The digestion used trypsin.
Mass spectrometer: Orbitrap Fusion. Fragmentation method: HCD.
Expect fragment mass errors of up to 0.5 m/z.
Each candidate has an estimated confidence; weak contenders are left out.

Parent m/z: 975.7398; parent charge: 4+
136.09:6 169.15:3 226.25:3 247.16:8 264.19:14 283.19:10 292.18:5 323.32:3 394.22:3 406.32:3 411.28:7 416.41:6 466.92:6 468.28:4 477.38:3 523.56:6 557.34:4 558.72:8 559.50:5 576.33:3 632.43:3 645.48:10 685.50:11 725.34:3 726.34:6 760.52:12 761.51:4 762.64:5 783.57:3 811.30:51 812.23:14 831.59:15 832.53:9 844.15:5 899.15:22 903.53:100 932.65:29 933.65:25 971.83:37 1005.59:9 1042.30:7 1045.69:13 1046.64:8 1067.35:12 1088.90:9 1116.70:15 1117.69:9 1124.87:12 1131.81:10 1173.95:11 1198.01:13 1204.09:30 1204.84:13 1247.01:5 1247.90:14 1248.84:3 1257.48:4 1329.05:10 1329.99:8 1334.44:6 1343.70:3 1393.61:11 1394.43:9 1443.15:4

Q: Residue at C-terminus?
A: Arginine (R)

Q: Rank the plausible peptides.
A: QYPANQGQEVEYFVAGTHPYPPGPGVALTADTKIQR, probability 99%

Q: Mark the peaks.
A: 645.48 (y5); 323.32 (y5(2+)); 760.52 (y6); 831.59 (y7); 932.65 (y8); 466.92 (y8(2+)); 1045.69 (y9); 523.56 (y9(2+)); 1116.70 (y10); 685.50 (y13(2+)); 762.64 (y15(2+)); 811.30 (y16(2+)); 1088.90 (y21(2+)); 1173.95 (y23(2+)); 1329.05 (y25(2+)); 1393.61 (y26(2+)); 1005.59 (y28(3+)); 1067.35 (y30(3+)); 1204.09 (y34(3+)); 292.18 (b2); 557.34 (b5-NH3); 1131.81 (b20-H2O(2+)); 264.19 (a2); 136.09 (immonium Y); 761.51 (y6 isotope); 832.53 (y7 isotope); 1046.64 (y9 isotope); 1117.69 (y10 isotope)